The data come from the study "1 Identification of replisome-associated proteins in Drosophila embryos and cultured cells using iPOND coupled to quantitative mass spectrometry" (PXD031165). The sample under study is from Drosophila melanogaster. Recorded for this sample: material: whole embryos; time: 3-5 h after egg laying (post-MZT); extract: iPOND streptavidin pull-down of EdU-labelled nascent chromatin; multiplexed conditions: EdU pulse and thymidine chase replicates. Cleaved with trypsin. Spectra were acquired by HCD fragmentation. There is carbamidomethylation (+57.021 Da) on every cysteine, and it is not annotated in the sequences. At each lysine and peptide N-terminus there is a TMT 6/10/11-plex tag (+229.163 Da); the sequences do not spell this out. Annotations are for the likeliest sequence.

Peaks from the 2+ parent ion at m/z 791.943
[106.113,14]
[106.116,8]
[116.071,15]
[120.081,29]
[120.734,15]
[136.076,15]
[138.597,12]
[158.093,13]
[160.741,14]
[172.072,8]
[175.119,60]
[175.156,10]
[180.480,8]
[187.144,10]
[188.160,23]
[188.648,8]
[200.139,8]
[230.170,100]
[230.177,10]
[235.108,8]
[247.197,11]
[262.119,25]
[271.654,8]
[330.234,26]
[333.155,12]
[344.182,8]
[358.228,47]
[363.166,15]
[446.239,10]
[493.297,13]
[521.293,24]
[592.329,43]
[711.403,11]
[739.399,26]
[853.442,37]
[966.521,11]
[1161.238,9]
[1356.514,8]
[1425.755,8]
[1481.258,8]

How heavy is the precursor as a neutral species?
1581.871 Da; that is (m/z − 1.00728) times 2.

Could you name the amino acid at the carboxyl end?
Residue: arginine (R).

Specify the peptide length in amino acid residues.
A total of 11 residues.

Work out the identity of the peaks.
230.170 intact tag
175.119 y1
358.228 b1
592.329 b3
853.442 b5
120.081 immonium F
739.399 b4
330.234 a1
262.119 int. FN
521.293 b2
136.076 immonium Y
158.093 y1-NH3
493.297 a2
333.155 int. AFN
711.403 a4
966.521 b6
446.239 int. AFNI
235.108 int. YA
344.182 int. TIE

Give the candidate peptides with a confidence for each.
{"QYAFNIVTIER": 0.99}

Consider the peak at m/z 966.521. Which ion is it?
The peak at m/z 966.521 belongs to b6, i.e. the first 6 residues (QYAFNI), charge 1+.